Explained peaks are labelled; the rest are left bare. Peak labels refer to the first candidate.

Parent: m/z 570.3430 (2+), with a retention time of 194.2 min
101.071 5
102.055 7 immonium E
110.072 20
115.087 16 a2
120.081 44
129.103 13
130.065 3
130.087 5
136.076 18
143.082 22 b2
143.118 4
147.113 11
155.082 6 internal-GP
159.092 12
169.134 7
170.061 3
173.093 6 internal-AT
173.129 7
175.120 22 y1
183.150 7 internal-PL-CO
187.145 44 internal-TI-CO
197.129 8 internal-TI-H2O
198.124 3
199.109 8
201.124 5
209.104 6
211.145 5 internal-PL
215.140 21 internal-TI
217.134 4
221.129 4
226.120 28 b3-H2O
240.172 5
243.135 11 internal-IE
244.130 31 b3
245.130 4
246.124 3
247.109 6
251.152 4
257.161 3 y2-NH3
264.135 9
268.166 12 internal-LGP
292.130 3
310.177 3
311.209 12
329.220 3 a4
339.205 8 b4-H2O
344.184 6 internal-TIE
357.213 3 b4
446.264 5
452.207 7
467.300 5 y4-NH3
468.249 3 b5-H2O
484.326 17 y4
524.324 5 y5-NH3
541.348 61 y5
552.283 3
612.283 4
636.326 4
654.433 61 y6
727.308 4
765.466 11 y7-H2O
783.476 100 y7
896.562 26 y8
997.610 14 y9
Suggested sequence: AATIELGPLVR (0.99)
Mods: none
Chemical formula: C51H90N14O15
Mass error: +0.4 ppm
Share of listed intensity explained: 69%
Backbone bonds with an ion: 7 of 10
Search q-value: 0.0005

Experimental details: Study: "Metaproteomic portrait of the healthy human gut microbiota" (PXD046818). Experimental condition: organism: human gut metagenome; material: feces; clinical group: healthy. Protease for the digest: trypsin. These are HCD spectra acquired on orbitrap.